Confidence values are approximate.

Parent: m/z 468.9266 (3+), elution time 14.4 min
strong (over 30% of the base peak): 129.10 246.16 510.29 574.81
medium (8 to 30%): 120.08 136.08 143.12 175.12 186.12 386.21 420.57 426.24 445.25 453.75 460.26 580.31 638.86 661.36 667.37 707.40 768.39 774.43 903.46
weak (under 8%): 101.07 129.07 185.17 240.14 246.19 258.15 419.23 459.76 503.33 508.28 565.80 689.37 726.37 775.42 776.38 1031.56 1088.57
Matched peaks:
a2	101.07
immonium F	120.08
b2	129.07
y1	175.12
internal GK	186.12
b3-NH3	240.14
y2	246.16
internal KE	258.15
b4	386.21
y10(3+)	426.24
y11(3+)	445.25
y7(2+)	453.75
y8(2+)	510.29
y9-H2O(2+)	565.80
y9(2+)	574.81
b10(2+)	580.31
y10(2+)	638.86
y11(2+)	667.37
y6-NH3	776.38
ID: AGKEIIFREDAR 99%
PTMs: none
Formula: C61H101N19O19
Monoisotopic mass: 1403.7521 Da
Precursor mass error: +4.2 ppm
Intensity explained: 59%
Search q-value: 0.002
Measured neutral mass: 1403.758 Da
Residues whose order the peaks leave open: I6-D10

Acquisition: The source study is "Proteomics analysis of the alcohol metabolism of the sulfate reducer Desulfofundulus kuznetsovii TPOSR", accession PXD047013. Sample source (organism): Desulfofundulus sp. TPOSR. Sample details: strain: TPOSR (DSM 110707); genome: GCF_011393055.1; material: cells; treatment: lactate (20 mM) as electron donor; time: mid-exponential phase. Proteins were proteolysed with trypsin. MS instrument: Orbitrap Exploris 480 | fragmentation: HCD.